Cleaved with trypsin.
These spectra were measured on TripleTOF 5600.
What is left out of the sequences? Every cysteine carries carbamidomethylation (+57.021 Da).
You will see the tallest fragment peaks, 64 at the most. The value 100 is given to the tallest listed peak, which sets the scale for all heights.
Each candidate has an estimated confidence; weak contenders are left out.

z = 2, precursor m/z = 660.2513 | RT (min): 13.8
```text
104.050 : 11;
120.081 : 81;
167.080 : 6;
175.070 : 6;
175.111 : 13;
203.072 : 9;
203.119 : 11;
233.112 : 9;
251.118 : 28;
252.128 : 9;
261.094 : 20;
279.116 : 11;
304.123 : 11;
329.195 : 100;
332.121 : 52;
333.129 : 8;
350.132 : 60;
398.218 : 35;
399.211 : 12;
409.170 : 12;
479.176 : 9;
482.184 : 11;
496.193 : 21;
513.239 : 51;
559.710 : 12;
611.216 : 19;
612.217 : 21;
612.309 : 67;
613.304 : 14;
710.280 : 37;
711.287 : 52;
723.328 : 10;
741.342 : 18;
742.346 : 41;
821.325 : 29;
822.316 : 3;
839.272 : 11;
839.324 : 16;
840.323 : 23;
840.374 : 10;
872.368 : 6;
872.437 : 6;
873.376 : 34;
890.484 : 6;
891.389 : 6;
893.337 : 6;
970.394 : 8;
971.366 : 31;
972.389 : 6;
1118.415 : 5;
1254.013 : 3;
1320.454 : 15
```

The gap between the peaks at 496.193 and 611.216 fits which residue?
Here the gap is 115.023, a match for aspartate (D) with its residue mass of 115.027.

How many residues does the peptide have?
Peptide length = 11 residues.

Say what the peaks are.
y3 +PGR	329.195
y4 +S[+79.9663]	496.193
y5 +D	611.216
y6 +V	710.280
y7 +E	839.324
b3 +DSF	350.132
y4-H3PO4	398.218
y5-H3PO4	513.239
y6-H3PO4	612.309
y7-H3PO4	741.342
y7-H2O	821.325
y7-NH3	822.316
b3-H2O	332.121
b8-H3PO4	893.337
a2	175.070
int FM-CO	251.118
int FM	279.116
imm. M	104.050
imm. F	120.081

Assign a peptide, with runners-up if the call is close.
- DSFMEVDS[+79.9663]PGR (0.99)

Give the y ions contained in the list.
y3, y4, y5, y6 and y7.

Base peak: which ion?
Assignment for m/z 329.195: y3, i.e. the last 3 residues (PGR), charge 1+.

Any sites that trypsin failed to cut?
No missed cleavages.

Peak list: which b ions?
b3.